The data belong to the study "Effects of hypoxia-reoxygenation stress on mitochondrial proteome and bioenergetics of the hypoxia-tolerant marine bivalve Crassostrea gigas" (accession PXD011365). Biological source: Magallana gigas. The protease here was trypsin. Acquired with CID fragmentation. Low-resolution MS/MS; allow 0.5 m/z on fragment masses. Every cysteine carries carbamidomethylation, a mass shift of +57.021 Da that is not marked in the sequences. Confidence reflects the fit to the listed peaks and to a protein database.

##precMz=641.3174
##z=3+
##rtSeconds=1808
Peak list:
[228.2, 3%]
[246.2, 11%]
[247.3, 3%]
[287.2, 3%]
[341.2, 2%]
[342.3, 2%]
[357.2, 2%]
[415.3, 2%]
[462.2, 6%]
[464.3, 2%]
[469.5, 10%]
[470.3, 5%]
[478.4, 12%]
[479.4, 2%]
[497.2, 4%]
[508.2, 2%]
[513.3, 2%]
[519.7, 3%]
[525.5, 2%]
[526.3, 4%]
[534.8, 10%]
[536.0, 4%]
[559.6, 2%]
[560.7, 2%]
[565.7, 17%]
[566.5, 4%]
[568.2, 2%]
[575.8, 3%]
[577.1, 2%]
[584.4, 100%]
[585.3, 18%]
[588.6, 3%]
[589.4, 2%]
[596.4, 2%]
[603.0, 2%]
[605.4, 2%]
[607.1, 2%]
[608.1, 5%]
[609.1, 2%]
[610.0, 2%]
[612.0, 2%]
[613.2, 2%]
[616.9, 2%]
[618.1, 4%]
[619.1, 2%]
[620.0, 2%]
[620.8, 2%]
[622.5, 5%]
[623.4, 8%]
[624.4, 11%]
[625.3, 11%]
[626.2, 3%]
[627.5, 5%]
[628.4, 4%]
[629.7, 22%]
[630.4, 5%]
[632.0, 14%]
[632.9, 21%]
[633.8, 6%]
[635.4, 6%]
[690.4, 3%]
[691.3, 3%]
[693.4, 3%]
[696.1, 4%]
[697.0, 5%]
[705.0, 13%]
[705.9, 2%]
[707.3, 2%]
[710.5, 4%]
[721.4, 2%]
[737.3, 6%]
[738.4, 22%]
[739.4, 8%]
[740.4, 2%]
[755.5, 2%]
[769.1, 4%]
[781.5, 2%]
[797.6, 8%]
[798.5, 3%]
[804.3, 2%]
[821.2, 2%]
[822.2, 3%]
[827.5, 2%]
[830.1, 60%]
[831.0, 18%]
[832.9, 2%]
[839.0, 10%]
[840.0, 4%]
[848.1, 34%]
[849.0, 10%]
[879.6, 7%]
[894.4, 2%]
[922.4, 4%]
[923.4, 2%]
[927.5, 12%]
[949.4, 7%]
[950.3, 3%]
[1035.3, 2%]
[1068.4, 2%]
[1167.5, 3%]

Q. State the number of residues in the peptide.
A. It contains 18 residues.

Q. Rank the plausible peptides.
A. QVTGQQIPDQHGQSGDVK
Certainty: very strong

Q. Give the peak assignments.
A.
- 584.4: y11++
- 830.1: b16-H2O++
- 848.1: y16++
- 738.4: b7-NH3
- 565.7: y16+++
- 632.0: y12-H2O++
- 705.0: y13++
- 478.4: y9++
- 624.4: b6-H2O
- 246.2: y2
- 839.0: b16++ or y16-H2O++
- 469.5: y9-H2O++
- 797.6: y15++
- 739.4: b7-NH3 isotope
- 497.2: b5-NH3
- 690.4: y7
- 1167.5: y11
- 755.5: b7

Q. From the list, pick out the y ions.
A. y2, y7, y9, y11, y13, y15 and y16.